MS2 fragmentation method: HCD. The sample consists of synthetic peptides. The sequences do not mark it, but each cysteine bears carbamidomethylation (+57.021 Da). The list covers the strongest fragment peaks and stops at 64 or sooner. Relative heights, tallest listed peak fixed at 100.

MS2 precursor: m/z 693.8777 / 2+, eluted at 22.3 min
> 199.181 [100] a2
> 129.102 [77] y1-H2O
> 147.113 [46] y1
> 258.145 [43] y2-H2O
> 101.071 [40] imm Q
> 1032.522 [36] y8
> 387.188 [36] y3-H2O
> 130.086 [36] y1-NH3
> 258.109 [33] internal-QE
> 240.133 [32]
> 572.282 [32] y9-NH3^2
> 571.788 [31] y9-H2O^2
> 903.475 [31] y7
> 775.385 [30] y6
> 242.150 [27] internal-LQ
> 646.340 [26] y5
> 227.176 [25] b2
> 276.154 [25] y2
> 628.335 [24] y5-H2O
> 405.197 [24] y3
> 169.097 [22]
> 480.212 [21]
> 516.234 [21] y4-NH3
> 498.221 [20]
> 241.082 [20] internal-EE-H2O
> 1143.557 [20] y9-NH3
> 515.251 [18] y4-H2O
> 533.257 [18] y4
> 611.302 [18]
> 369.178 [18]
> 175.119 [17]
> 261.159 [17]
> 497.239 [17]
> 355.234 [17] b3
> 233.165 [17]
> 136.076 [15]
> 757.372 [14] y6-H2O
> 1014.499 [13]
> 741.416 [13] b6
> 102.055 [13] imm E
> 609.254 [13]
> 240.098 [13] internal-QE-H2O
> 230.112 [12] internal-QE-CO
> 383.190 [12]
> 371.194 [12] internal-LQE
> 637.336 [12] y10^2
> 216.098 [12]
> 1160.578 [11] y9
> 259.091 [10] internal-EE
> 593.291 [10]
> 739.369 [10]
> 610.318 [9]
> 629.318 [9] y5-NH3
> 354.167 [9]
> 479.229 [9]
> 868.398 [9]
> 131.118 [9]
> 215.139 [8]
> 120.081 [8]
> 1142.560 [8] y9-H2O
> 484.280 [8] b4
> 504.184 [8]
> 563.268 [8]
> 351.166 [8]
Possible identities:
- LLQEKELQEEK, 99%
Modified residues: none
Elemental formula: C60H103N15O22
Calculated monoisotopic mass: 1385.7402 Da
Error: +0.5 ppm
Measured neutral mass: 1385.741 Da